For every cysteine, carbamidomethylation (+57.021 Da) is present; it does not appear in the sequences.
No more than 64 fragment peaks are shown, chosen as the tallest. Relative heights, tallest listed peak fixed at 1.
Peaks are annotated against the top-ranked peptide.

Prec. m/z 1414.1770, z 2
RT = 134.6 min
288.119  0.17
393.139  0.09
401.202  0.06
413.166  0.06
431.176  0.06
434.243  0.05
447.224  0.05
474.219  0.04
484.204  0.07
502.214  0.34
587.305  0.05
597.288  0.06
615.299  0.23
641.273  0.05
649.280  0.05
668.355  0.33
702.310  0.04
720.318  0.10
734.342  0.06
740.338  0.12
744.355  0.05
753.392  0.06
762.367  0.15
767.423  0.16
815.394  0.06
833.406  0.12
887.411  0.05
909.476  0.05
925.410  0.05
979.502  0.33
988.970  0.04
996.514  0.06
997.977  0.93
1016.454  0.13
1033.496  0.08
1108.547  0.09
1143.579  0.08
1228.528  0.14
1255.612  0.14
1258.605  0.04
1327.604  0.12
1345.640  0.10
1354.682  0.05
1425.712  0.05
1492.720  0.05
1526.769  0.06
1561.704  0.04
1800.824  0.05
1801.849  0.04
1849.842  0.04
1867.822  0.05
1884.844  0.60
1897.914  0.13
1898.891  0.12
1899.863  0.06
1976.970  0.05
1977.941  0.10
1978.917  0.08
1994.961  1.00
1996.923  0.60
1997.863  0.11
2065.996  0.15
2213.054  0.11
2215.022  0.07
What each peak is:
SEA internal	288.119
SEAI internal	401.202
b4-H2O	413.166
b4	431.176
y4	434.243
AVFE internal	447.224
a5	474.219
b5-H2O	484.204
b5	502.214
a6	587.305
b6-H2O	597.288
b6	615.299
PPNCTA internal	641.273
y6	668.355
b7-H2O	744.355
b7	762.367
y7	767.423
b8-H2O	815.394
b8	833.406
y9	979.502
y18-H2O(2+)	988.970
y18(2+)	997.977
y19(2+)	1033.496
y10	1108.547
y11	1255.612
y12	1354.682
y13	1425.712
y14	1526.769
y18	1994.961
y19	2065.996
y20	2213.054
Best candidate: DVSEAIFAPPNCTAVFEPDVPHMGVK
Confidence: very strong
Modifications: only the fixed ones
Theoretical neutral mass: 2826.3357 Da
Intensity explained: 60%
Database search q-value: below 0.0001
From protein: Myo-inositol-1-phosphate synthase GAPDH-like domain-containing protein (aq_1763, O67641)
Taxon: Aquifex aeolicus
Measured neutral mass: 2826.339 Da

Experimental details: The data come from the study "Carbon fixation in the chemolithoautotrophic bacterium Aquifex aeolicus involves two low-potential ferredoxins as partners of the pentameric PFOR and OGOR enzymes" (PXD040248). Species: Aquifex aeolicus. Sample conditions: strain: VF5; material: cells; medium: SME mineral medium with thiosulfate under H2/CO2; time: late exponential phase; extract: total protein extract (5% SDS), S-Trap digestion. The proteins had been digested by trypsin. The instrument in this experiment was Q Exactive; ions were fragmented by HCD.